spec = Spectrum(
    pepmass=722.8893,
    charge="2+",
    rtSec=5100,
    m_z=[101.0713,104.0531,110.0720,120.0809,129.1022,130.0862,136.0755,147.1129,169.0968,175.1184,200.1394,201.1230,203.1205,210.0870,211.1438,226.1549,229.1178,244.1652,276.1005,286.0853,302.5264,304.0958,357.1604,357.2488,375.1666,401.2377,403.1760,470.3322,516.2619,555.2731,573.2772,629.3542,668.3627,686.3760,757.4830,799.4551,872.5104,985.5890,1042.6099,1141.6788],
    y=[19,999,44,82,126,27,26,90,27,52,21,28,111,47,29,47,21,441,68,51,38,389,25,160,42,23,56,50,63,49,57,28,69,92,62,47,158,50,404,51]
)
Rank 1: GDMVGLDSSIILPK (confidence 99%)
Cleavages seen: 9 of 13
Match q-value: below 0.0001
Neutral mass: 1443.764 Da
Peak identities: 104.0531 (imm M) | 129.1022 (y1-H2O+) | 130.0862 (y1-NH3+) | 147.1129 (y1+) | 201.1230 (int. SI) | 211.1438 (int. LP) | 226.1549 (y2-H2O+) | 229.1178 (int. LD) | 244.1652 (y2+) | 276.1005 (a3+) | 286.0853 (b3-H2O+) | 304.0958 (b3+) | 357.2488 (y3+) | 401.2377 (int. SSII) | 470.3322 (y4+) | 573.2772 (b6+) | 757.4830 (y7+) | 872.5104 (y8+) | 985.5890 (y9+) | 1042.6099 (y10+) | 1141.6788 (y11+)

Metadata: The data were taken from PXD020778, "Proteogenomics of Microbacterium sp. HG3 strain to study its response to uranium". The sample material stems from Microbacterium sp. Recorded for this sample: strain: HG3. Enzyme used for proteolysis: trypsin. Tandem mass spectra were obtained on Q Exactive HF.